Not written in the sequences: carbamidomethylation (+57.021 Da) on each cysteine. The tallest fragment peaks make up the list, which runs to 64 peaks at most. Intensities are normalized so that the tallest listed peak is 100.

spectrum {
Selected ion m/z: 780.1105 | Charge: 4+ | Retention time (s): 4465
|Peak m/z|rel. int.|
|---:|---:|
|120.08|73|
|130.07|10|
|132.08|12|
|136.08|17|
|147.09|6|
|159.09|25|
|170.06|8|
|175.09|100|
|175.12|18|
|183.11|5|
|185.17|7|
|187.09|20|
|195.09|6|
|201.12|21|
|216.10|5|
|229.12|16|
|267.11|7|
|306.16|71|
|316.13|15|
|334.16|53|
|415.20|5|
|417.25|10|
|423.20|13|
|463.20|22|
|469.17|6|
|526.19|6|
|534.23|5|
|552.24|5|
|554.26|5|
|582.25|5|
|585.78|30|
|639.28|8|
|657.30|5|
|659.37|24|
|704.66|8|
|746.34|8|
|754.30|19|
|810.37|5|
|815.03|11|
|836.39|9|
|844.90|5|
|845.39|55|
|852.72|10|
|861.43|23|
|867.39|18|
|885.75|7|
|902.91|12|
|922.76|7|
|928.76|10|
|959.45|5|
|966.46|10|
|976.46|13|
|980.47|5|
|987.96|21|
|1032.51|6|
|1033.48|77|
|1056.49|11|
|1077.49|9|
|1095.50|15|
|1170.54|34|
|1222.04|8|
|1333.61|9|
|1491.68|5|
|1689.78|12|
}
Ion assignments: 175.12 y1, 417.25 y3, 659.37 y5, 861.43 y7, 976.46 y8, 1033.48 y9, 1170.54 y10, 585.78 y10(2+), 1333.61 y11, 1491.68 y13, 746.34 y13(2+), 1689.78 y15, 845.39 y15(2+), 902.91 y16(2+), 959.45 y17(2+), 987.96 y18(2+), 1056.49 y19(2+), 704.66 y19(3+), 1222.04 y22(2+), 815.03 y22(3+), 852.72 y23(3+), 885.75 y24(3+), 928.76 y25(3+), 334.16 b2, 463.20 b3, 836.39 y15-H2O(2+), 306.16 a2, 183.11 IS-H2O internal, 195.09 HG internal, 201.12 IS internal, 229.12 EV internal, 267.11 EH internal, 316.13 WE internal, 415.20 WEV internal, 423.20 HGID internal, 469.17 SDEH internal, 657.30 PTGTYH internal, 120.08 Imm-F, 136.08 Imm-Y, 159.09 Imm-W
Best match: FWEVISDEHGIDPTGTYHGDSDLQ(deam)LER
Probability: 95%
Mods: deamidation on Q24; Bonds covered: 18 of 26; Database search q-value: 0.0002; Measured neutral mass: 3116.413 Da; Residues whose order the peaks leave open: F1-W2, S6-E8, P13-T14, G15-T16, S21-D22, L23-Q24, L25-E26

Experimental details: Conditions of this sample: organism: Mus musculus; material: brain; treatment: sialidase. Peptides were generated by digestion with trypsin. Acquired on Orbitrap Fusion Lumos with HCD.